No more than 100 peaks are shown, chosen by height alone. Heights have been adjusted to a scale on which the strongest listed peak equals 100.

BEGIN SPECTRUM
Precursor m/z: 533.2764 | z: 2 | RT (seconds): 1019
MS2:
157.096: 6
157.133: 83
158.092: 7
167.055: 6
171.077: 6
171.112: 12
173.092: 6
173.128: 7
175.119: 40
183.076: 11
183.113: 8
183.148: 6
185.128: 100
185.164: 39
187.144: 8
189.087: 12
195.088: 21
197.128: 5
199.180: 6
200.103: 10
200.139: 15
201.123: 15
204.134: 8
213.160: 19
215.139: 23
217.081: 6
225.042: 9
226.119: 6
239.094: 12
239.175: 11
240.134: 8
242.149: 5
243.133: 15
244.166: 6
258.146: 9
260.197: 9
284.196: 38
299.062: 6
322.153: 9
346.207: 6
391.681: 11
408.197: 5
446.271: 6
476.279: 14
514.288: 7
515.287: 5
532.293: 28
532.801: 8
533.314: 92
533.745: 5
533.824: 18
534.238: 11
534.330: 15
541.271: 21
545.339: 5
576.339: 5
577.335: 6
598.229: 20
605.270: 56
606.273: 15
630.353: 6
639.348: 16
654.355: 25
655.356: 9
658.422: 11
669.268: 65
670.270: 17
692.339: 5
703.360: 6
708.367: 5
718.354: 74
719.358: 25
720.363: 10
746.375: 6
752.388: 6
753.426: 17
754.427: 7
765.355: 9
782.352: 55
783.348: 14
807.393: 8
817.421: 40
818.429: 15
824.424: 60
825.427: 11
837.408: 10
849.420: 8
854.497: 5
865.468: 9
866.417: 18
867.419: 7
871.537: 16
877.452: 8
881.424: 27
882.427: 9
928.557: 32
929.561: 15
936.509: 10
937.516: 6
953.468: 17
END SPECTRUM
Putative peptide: ALVLAM[Oxidation]EM[Oxidation]R 99%
Modified residues: oxidation on M6 and oxidation on M8
Chemical formula: C44H80N12O14S2
Monoisotopic mass: 1064.5358 Da
Precursor mass error: +2.3 ppm
From protein: Programmed cell death protein 4-like (LOC104238429, A0A1U7XJL8)
Neutral mass: 1064.538 Da
Peak identities: 185.128 (b2+), 157.133 (a2+), 718.354 (y6-CH4SO+), 669.268 (y5+), 605.270 (y5-CH4SO+), 782.352 (y6+), 175.119 (y1+), 817.421 (y7-CH4SO+), 284.196 (b3+), 881.424 (y7+), 719.358 (y6-CH4SO+ isotope), 598.229 (y4+), 670.270 (y5+ isotope), 606.273 (y5-CH4SO+ isotope), 818.429 (y7-CH4SO+ isotope), 391.681 (y6++), 720.363 (y6-CH4SO+ 2nd isotope), 322.153 (y2+), 882.427 (y7+ isotope), 158.092 (y1-NH3+)
Probable co-eluting peptide: LEGQYSLTR, 2+, precursor 533.78. Ions: 243.133 (b2+), 476.279 (y4+), 639.348 (y5+), 824.424 (y7+), 953.468 (y8+)

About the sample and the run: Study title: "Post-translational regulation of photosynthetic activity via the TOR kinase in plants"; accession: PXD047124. Species sampled: Nicotiana benthamiana. Experimental condition: material: leaf; treatment: biotin labelling; extract: streptavidin enrichment of biotinylated proteins. Proteins were subjected to digestion with trypsin. Measured on Q Exactive (HCD).